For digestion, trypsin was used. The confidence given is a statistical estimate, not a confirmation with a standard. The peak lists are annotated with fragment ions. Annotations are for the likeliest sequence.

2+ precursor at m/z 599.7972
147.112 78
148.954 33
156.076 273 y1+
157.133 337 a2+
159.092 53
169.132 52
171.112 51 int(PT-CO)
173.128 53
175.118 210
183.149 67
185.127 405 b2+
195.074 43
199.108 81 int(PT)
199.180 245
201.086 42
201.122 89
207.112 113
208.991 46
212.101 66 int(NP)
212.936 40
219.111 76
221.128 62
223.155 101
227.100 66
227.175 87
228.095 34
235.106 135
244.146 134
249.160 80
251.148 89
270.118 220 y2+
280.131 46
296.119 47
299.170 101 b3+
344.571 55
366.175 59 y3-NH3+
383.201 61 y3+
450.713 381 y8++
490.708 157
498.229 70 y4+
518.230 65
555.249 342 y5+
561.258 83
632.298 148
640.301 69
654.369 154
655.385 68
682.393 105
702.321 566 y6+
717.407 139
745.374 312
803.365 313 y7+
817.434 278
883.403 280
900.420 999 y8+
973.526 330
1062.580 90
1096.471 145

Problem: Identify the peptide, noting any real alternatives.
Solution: LANPTFGDLNH (99%)

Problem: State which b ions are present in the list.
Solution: b2 and b3.

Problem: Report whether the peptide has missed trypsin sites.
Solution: None were missed.

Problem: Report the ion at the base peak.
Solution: Identity of m/z 900.420: y8+ - the last 8 residues (PTFGDLNH), charge 1+.